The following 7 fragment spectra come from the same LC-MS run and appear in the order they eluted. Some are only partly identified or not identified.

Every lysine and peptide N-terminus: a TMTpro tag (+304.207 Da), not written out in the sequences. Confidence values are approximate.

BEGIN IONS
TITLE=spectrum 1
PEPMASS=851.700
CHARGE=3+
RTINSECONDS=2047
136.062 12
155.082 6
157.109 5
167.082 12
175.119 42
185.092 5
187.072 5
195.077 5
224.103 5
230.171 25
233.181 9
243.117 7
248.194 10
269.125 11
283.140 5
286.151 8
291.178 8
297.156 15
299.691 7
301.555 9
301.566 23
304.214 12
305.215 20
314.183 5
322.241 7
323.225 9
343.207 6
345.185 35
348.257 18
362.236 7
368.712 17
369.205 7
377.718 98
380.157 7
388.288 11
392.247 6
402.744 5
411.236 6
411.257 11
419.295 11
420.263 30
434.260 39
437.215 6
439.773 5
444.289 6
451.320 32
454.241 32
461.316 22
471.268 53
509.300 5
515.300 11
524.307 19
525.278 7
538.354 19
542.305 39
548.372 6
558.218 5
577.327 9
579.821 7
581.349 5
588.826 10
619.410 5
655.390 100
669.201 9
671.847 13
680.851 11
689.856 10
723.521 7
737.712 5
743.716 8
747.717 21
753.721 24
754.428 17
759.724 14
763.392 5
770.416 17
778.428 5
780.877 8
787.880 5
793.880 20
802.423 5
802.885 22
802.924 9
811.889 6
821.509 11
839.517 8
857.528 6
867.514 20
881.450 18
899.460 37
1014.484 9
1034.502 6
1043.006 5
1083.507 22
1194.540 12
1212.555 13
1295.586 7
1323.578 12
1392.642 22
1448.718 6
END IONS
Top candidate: RHSS[+79.9663]LPT[+79.9663]ES[+79.9663]DEDIAPAQR (0.98)
Elemental formula: C90[13C]7H161N28[15N]2O44P3; Calculated monoisotopic mass: 2552.0671 Da
Peak annotations: y6 (655.39), b4-98^2+ (377.72), y4 (471.27), y1 (175.12), y5 (542.31), b5-98^2+ (434.26), y8 (899.46), y4-17 (454.24), y10-98 (1083.51), b1 (461.32), b5-98 (867.51), whole tag (305.22), y8-18 (881.45), b4-98 (754.43), y7 (770.42), internal PAQ (297.16), y11-98 (1212.56), y9 (1014.48), b2-17^2+ (291.18), y2-17 (286.15), y5-17 (525.28), b2^2+ (299.69), b3^2+ (343.21), b2-17 (581.35), y1-18 (157.11)

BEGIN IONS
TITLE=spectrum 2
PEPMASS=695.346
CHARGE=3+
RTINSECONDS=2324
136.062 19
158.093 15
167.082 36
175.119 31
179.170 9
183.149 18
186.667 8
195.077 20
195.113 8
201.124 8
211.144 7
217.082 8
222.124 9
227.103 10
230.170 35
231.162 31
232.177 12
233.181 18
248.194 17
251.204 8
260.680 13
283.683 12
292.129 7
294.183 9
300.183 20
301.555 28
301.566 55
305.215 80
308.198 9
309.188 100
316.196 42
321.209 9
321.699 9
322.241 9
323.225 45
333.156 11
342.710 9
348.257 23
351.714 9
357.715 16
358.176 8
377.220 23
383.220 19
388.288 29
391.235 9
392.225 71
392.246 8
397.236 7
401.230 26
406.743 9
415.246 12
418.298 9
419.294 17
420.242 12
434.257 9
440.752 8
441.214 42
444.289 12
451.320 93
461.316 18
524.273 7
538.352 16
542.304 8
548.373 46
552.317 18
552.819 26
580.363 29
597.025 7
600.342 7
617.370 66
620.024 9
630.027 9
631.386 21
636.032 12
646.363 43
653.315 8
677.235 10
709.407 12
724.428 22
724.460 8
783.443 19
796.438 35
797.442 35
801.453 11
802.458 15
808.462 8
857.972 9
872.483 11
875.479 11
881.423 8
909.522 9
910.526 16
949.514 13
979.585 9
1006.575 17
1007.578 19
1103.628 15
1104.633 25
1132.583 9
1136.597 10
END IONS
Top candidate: RSS[+79.9663]PS[+79.9663]PPLSEEK at M+2 (0.95)
Elemental formula: C71[13C]14H144N18[15N]4O33P2; Calculated monoisotopic mass: 2081.0092 Da
Peak annotations: b3-98^2+ (309.19), y1 (451.32), whole tag (305.22), b3-98 (617.37), b5-98^2+ (441.21), y4 M+1 (797.44), y4 (796.44), b1^2+ (231.16), y2 (580.36), y7^2+ M+1 (552.82), y7 M+1 (1104.63), y6 M+1 (1007.58), y7^2+ (552.32), b1 (461.32), y6 (1006.58), b4-98^2+ (357.72), y5 M+1 (910.53), y7 (1103.63), y3 (709.41), y5 (909.52), internal PPL (308.20), b3^2+ (358.18), internal PPLSEE (653.32), b5-98 (881.42), internal PPLSE (524.27)

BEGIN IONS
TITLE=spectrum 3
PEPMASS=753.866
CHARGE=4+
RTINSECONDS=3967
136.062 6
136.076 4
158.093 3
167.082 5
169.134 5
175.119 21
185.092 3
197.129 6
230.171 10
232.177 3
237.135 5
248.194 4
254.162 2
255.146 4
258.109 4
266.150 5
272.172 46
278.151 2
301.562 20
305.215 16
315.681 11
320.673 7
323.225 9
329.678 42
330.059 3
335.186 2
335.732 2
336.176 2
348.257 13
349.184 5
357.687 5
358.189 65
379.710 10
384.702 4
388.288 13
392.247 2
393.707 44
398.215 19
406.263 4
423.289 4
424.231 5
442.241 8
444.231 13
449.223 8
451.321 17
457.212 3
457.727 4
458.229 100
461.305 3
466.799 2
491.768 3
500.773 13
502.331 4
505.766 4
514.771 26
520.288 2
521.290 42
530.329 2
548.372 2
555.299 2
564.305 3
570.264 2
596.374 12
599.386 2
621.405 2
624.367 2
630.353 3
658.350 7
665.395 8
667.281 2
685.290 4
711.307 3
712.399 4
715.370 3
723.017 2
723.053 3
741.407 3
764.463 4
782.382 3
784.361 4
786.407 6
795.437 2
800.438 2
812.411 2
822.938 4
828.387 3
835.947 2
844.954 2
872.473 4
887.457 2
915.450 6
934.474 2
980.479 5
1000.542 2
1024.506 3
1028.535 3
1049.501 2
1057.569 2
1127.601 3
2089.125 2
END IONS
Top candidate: no reliable match

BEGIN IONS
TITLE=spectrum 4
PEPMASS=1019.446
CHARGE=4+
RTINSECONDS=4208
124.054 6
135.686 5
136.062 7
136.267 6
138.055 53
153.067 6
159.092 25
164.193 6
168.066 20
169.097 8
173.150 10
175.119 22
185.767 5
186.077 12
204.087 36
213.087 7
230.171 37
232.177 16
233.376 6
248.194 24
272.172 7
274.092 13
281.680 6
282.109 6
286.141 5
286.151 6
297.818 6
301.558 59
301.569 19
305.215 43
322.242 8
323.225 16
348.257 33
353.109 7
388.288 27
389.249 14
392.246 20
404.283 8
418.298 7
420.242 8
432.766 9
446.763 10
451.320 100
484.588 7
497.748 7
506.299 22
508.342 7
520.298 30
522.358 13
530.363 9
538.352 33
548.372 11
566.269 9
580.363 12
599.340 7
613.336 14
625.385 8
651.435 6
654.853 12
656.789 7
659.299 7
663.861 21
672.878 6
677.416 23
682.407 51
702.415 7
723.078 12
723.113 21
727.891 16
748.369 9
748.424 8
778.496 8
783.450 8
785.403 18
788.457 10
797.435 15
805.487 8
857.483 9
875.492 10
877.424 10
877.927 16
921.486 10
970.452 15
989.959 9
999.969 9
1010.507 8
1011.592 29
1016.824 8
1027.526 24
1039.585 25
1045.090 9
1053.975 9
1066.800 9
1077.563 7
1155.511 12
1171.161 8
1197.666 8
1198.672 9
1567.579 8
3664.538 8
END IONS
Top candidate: RSTGVSFWTQDS[+79.9663]DENEQERQS[+79.9663]DTEDGSSK at M+1 (0.90)
Elemental formula: C148[13C]14H253N43[15N]4O71P2; Calculated monoisotopic mass: 4072.7458 Da
Peak annotations: y1 (451.32), y4 (682.41), whole tag (305.22), y2 (538.35), b7^2+ (520.30), a7 (1011.59), Imm-W (159.09), b7 (1039.59), y7 (1027.53), b9^2+ (663.86), b11^2+ (785.40), b10^2+ (727.89), b13-98^2+ M+1 (877.93), y5 (797.44), b8^2+ (613.34), b9-18^2+ (654.85), b6^2+ (446.76), b5-17 (788.46), b13-98^2+ (877.42), b6-17 (875.49), y11-98^2+ (748.37), y7-17 (1010.51), y3 (625.39), b5 (805.49)

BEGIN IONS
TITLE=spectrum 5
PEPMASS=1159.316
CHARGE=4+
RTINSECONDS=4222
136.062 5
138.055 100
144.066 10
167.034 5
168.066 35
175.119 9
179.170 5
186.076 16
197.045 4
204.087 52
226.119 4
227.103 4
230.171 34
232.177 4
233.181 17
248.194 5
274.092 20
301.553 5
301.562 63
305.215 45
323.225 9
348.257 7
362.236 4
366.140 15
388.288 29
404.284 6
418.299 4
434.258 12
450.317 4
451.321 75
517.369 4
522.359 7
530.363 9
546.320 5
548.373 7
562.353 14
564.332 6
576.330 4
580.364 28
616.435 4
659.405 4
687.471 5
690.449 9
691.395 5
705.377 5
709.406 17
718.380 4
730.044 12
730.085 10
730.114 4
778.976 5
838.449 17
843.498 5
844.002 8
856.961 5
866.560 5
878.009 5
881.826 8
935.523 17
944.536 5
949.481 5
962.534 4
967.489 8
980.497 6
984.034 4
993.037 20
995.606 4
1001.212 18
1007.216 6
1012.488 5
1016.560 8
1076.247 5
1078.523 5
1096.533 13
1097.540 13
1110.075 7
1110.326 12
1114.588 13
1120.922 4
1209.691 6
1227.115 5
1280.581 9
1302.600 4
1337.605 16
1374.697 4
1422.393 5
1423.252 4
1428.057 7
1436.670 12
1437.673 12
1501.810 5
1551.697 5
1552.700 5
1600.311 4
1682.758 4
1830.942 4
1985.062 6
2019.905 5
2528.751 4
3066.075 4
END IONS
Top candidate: EKEEKES[+79.9663]DDKPEIEDVGS[+79.9663]DEEEEEK at M+2 (0.99)
Elemental formula: C159[13C]35H314N34[15N]10O79P2; Calculated monoisotopic mass: 4631.2259 Da
Peak annotations: y1 (451.32), whole tag (305.22), y2 (580.36), b9-98^2+ (993.04), y4 (838.45), y3 (709.41), b8-98^2+ (935.52), y9-98 (1337.61), y2-18 (562.35), y6 M+1 (1097.54), y6 (1096.53), b1 (434.26), y10-98 M+1 (1437.67), y10-98 (1436.67), y8-98 (1280.58), y5 (967.49), b6^2+ M+1 (844.00), b9-98 (1985.06), y6-18 (1078.52), b6^2+ (843.50), y5-18 (949.48), b7-98^2+ (878.01), y3-18 (691.40), b2 (866.56), y11-98 M+1 (1552.70), b5^2+ (778.98), y11-98 (1551.70), internal KPE (659.41), b3 (995.61)

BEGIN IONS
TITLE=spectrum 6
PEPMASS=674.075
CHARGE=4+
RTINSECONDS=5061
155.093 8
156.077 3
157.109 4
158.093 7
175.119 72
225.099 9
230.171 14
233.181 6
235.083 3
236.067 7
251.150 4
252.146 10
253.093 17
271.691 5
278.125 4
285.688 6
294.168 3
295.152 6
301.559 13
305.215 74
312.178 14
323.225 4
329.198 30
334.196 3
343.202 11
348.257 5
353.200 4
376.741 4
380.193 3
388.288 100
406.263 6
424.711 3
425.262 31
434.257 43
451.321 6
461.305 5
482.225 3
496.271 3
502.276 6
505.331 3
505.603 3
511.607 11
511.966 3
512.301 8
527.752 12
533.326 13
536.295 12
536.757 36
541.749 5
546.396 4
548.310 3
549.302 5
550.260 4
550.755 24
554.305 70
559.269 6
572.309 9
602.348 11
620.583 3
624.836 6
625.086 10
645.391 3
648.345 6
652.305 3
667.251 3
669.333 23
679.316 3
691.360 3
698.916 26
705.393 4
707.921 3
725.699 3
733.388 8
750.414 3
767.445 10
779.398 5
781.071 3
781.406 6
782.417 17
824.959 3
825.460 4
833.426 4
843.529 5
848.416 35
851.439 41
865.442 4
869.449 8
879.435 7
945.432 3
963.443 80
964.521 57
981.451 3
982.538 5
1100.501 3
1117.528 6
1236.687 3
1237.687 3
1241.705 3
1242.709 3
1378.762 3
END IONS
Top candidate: EVS[+79.9663]MDDHKLS[+79.9663]LDELHR at M+1 (0.99)
Elemental formula: C96[13C]14H182N26[15N]4O41P2S; Calculated monoisotopic mass: 2691.2626 Da
Peak annotations: b6-98 (963.44), whole tag (305.22), y1 (175.12), y4 (554.31), y8-98 (964.52), b1 (434.26), y7-98 (851.44), b5-98 (848.42), y3 (425.26), y9-98^2+ (698.92), b7-98^2+ (550.76), y5 (669.33), internal DH (253.09), y6 (782.42), y2 (312.18), b2 (533.33), y4-18 (536.30), b3-98 (602.35), y10-98^2+ (767.45), internal DH-28 (225.10), b4-98 (733.39), y1-17 (158.09), y2-17 (295.15), a1 (406.26), internal KL (546.40), internal LH (251.15), y1-18 (157.11), y11-17^2+ (865.44), y11-98^2+ M+1 (825.46), b7-98 (1100.50), a2 (505.33), y11-98^2+ (824.96), internal ELH (380.19), y2-18 (294.17), y5-17 (652.31)

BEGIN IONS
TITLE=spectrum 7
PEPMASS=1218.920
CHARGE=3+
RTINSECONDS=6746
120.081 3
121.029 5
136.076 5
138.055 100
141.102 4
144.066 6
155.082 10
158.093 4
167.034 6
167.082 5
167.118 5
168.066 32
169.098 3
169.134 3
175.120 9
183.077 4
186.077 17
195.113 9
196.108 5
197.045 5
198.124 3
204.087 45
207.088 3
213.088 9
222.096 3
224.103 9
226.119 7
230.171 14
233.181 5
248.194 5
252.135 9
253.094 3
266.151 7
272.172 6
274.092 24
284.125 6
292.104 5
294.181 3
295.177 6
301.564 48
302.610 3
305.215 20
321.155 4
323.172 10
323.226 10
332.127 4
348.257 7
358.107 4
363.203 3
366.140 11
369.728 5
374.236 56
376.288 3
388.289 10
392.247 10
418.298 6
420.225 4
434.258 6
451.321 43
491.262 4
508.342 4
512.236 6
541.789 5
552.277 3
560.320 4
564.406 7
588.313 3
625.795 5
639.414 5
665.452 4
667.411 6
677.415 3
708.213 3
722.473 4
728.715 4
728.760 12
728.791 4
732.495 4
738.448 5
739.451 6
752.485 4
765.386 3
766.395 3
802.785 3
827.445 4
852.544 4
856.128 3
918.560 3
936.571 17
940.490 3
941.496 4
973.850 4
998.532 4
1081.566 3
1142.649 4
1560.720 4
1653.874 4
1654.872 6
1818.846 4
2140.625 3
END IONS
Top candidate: S[+79.9663]PPVAM[+15.9949]ETASTGMAAVPDALDHS[+79.9663]PSSTLK at M+2 (0.90)
Elemental formula: C137[13C]14H250N34[15N]4O57P2S2; Calculated monoisotopic mass: 3651.7100 Da
Peak annotations: y1 (451.32), whole tag (305.22), y6 (936.57), y2 (564.41), b4-98 (667.41), b5-98 M+1 (739.45), y13-98 M+1 (1654.87), b5-98 (738.45), y8-98 (1142.65), y3 (665.45), y13-98^2+ (827.45), y4 (752.49), y13-98 (1653.87), b4 M+1 (766.40), b4 (765.39), y6-18 (918.56)

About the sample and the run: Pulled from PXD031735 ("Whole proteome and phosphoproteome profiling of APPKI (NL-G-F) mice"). The sample was taken from Mus musculus. Brain proteome and phosphoproteome of APP knock-in (NL-G-F) mice were profiled with TMT labelling and compared with wild type controls to understand molecular changes in amyloid pathology. Conditions of this sample: material: brain. Digestion was done with trypsin. Instrument: Q Exactive HF (fragmentation by HCD).